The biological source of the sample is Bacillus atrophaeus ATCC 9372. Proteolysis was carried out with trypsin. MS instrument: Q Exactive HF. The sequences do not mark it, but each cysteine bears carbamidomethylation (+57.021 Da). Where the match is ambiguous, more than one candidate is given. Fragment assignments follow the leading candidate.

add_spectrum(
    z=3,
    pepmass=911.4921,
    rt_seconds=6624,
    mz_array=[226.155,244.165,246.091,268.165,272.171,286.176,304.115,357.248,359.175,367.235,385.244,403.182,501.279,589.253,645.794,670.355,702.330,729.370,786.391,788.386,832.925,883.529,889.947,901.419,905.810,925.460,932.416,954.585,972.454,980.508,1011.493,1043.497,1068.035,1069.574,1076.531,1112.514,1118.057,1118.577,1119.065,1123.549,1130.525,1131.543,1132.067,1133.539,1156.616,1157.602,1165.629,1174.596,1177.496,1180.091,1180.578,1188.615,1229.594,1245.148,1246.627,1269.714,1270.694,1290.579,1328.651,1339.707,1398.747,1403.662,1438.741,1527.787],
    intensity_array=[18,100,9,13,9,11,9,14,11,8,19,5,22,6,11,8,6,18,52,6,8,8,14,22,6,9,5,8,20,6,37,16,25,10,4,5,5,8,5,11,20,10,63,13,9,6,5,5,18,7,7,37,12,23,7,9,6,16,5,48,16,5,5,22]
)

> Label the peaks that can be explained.
- 226.155: y2-H2O
- 244.165: y2
- 304.115: b3
- 357.248: y3
- 403.182: b4
- 832.925: b14++
- 883.529: y8
- 889.947: b15++
- 905.810: precursor-NH3+++
- 925.460: b16++
- 1011.493: b18++
- 1068.035: b19++
- 1123.549: b20-NH3++
- 1132.067: b20++
- 1156.616: b10
- 1165.629: y20++
- 1180.091: b21-NH3++
- 1188.615: b21++
- 1245.148: b22++
- 1269.714: b11
- 1398.747: b12
- 1527.787: b13

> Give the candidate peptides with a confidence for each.
* STDVLEIRELLEEHNAGDIQIIPK - highly likely

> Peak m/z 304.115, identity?
m/z 304.115 is b3: the first 3 residues (STD), charge 1+.

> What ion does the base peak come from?
m/z 244.165 = y2; the last 2 residues (PK), charge 1+.

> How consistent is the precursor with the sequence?
Calculated m/z 911.4870 implies an error of +5.6 ppm.

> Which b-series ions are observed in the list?
b3, b4, b10, b11, b12, b13, b14, b15, b16, b18, b19, b20, b21 and b22.